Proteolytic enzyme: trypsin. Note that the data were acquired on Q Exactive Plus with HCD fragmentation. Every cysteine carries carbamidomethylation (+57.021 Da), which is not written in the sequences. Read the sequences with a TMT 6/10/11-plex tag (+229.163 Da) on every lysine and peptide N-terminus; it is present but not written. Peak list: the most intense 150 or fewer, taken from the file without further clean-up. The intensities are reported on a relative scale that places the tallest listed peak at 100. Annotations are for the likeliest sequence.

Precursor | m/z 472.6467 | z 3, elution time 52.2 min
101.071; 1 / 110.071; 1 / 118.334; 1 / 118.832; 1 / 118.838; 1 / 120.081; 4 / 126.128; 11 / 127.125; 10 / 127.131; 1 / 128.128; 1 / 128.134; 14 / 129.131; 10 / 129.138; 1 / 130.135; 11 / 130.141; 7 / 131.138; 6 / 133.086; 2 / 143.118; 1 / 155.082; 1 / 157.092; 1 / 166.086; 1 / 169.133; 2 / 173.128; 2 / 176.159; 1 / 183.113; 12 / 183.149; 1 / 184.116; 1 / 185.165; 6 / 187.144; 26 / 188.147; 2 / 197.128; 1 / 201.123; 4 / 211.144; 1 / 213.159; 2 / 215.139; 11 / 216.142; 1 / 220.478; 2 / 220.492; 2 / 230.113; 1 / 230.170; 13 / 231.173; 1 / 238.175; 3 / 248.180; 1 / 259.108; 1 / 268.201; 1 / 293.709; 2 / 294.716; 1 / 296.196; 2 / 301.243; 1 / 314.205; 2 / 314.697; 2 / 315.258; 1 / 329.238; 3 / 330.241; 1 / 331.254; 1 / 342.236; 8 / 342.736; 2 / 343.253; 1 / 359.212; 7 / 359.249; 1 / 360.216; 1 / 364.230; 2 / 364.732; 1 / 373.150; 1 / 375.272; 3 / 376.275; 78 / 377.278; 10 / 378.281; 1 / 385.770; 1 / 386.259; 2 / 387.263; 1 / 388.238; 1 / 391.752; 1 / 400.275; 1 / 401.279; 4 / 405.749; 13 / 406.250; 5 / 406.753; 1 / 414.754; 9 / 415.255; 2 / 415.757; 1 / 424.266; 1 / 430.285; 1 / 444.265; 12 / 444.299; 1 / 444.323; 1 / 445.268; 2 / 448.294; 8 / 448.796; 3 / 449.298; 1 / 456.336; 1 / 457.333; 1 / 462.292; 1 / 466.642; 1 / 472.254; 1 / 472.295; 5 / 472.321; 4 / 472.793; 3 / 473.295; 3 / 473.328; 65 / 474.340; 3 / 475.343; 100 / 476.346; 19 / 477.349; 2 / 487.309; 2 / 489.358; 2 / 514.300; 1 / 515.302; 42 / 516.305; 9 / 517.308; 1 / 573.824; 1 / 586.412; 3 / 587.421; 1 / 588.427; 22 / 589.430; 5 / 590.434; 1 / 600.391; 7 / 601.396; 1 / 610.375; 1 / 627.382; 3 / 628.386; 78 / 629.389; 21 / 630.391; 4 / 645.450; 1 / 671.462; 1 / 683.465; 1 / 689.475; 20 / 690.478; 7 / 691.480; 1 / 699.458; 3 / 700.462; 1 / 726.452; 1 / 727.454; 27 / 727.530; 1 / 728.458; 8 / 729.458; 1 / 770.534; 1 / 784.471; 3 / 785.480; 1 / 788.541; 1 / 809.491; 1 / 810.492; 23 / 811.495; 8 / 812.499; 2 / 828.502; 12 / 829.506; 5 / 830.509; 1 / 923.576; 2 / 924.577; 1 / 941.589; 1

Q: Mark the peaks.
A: 376.28 (y1 +K), 475.34 (y2 +V), 238.18 (y2^2+), 588.43 (y3 +L), 294.72 (y3^2+), 689.48 (y4 +T), 788.54 (y5 +V), 329.24 (b1 +V), 444.27 (b2 +D), 515.30 (b3 +A), 628.39 (b4 +L), 727.45 (b5 +V), 828.50 (b6 +T), 941.59 (b7 +L), 359.25 (y1-17), 457.33 (y2-18), 671.46 (y4-18), 770.53 (y5-18), 385.77 (y5-18^2+), 386.26 (y5-17^2+), 610.38 (b4-18), 810.49 (b6-18), 923.58 (b7-18), 301.24 (a1), 487.31 (a3), 600.39 (a4), 699.46 (a5), 466.64 (precursor-18^3+), 173.13 (internal VT-28), 183.11 (internal VT-18), 185.17 (internal LV-28), 187.14 (internal TL-28), 197.13 (internal TL-18), 201.12 (internal VT), 213.16 (internal LV), 215.14 (internal TL), 296.20 (internal LVT-18), 314.21 (internal LVT), 230.17 (intact tag), 126.13 (tag reporter), 127.13 (tag reporter), 127.13 (tag reporter), 128.13 (tag reporter), 128.13 (tag reporter), 129.13 (tag reporter), 129.14 (tag reporter), 130.14 (tag reporter), 130.14 (tag reporter), 131.14 (tag reporter), 184.12 (internal VT-18 M+1), 188.15 (internal TL-28 M+1), 216.14 (internal TL M+1), 231.17 (intact tag M+1), 330.24 (b1 M+1), 377.28 (y1 M+1), 378.28 (y1 M+2), 445.27 (b2 M+1), 476.35 (y2 M+1), 477.35 (y2 M+2), 516.31 (b3 M+1), 517.31 (b3 M+2), 589.43 (y3 M+1), 590.43 (y3 M+2), 601.40 (a4 M+1), 629.39 (b4 M+1), 630.39 (b4 M+2), 690.48 (y4 M+1), 691.48 (y4 M+2), 700.46 (a5 M+1), 728.46 (b5 M+1), 729.46 (b5 M+2), 811.50 (b6-18 M+1), 812.50 (b6-18 M+2), 829.51 (b6 M+1), 830.51 (b6 M+2), 924.58 (b7-18 M+1)

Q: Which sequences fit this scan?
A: VDALVTLVK 99%

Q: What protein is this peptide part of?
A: Ribosome-binding ATPase YchF (ychF, A0A6P1ZN81), residues 52 to 60.

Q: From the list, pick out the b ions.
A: b1, b2, b3, b4, b5, b6 and b7.

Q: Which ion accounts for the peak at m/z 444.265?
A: m/z 444.265: b2, the first 2 residues (VD), charge 1+.

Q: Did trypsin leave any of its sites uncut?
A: It has none.